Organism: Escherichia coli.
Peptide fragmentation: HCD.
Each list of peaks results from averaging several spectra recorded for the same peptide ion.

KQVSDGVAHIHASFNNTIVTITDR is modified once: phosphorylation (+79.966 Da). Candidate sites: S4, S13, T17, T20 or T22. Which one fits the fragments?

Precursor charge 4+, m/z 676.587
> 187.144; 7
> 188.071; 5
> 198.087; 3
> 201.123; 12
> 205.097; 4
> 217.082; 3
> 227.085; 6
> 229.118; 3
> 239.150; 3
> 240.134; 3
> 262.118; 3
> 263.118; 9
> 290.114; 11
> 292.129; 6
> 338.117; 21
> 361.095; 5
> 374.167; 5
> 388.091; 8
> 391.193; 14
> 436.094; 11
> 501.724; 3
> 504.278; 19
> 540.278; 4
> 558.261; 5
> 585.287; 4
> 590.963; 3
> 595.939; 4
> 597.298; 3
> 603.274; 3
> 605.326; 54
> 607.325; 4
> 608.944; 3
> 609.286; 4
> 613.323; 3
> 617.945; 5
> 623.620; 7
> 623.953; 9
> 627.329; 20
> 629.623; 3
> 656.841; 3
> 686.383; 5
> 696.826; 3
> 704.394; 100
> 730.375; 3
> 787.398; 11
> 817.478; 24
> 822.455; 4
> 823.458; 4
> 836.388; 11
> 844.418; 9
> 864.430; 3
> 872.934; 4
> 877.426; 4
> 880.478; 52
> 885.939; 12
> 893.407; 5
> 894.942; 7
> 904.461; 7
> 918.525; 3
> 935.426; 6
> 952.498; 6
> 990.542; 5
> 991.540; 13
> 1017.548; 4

For b4²⁺ at 262.118, b9²⁺ at 501.724 and b10²⁺ at 558.261, S4 gives a match and placement on S13 gives none. Looking at b10²⁺ at 558.261, b15²⁺ at 836.388 and b16²⁺ at 893.407, the match is with S4, not with T17. The ions y5 at 605.326, y6 at 704.394 and y7 at 817.478 fit S4 and not T20. Assigned site S4: KQVS[Phospho]DGVAHIHASFNNTIVTITDR.

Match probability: 99%
Assignments:
  704.394 y6
  605.326 y5
  817.478 y7
  504.278 y4
  391.193 y3
  201.123 internal-VT
  836.388 b15²⁺
  787.398 b15-H3PO4²⁺
  844.418 b16-H3PO4²⁺
  904.461 b9-H3PO4
  894.942 b17-H3PO4²⁺
  935.426 b17-NH3²⁺
  893.407 b16²⁺
  558.261 b10²⁺
  374.167 y3-NH3
  686.383 y6-H2O
  595.939 b16³⁺
  1017.548 b10-H3PO4
  540.278 b5-H3PO4
  730.375 b14-H3PO4²⁺
  656.841 b13-H3PO4²⁺
  613.323 b12-H3PO4²⁺
  629.623 b17³⁺
  240.134 b2-NH3
  918.525 y8
  501.724 b9²⁺
  217.082 internal-TD
  597.298 b6-H3PO4
  262.118 b4²⁺
  696.826 b13-H2O²⁺
  239.150 b2-H2O